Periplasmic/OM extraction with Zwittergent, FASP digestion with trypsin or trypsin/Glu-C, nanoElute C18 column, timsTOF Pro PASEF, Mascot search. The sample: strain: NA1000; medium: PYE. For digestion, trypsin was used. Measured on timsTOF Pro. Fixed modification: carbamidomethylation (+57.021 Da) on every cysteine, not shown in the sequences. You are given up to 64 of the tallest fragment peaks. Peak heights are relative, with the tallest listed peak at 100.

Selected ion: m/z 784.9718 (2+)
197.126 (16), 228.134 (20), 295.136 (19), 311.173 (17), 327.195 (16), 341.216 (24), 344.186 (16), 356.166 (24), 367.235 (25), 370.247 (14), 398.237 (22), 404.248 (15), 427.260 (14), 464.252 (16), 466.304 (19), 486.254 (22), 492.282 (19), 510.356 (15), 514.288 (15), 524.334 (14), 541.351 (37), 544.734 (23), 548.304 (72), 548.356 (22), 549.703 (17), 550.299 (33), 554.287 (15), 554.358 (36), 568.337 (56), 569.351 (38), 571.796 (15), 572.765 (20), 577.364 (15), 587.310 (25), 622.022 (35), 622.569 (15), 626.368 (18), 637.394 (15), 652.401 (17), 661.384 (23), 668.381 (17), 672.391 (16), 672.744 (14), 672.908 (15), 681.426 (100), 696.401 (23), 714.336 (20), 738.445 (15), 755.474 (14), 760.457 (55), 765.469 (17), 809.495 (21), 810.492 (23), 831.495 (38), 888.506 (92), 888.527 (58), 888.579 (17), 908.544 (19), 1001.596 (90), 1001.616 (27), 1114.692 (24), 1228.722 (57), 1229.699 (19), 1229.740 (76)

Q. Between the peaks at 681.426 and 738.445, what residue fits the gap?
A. Peak-to-peak difference 57.019; matches glycine (G), residue mass 57.021.

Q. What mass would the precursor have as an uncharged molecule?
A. Neutral mass: 1567.929 Da; formula: (m/z − 1.00728) × 2.

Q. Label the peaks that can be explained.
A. 404.25 y(4), 548.30 y(6) +GS, 661.38 y(7) +I, 760.46 y(8) +V, 831.50 y(9) +A, 888.51 y(10) +G, 1001.60 y(11) +L, 1114.69 y(12) +L, 1228.72 y(14) +GG, 228.13 b(3) +GAV, 341.22 b(4) +L, 398.24 b(5) +G, 568.34 b(7) +GL, 681.43 b(8) +L, 738.45 b(9) +G, 809.50 b(10) +A, 908.54 b(11) +V

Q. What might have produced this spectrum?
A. GAVLGGLLGAVIGSSIGK (99%)

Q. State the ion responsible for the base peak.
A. It is b(8) at m/z 681.426: the first 8 residues (GAVLGGLL), charge 1+.

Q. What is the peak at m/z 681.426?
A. Identity of m/z 681.426: b(8) - the first 8 residues (GAVLGGLL), charge 1+.

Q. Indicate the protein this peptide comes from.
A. 17 kDa surface antigen (CCNA_01386, A0A0H3C987), residues 92 to 109.

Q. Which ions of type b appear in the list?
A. b3, b4, b5, b7, b8, b9, b10 and b11.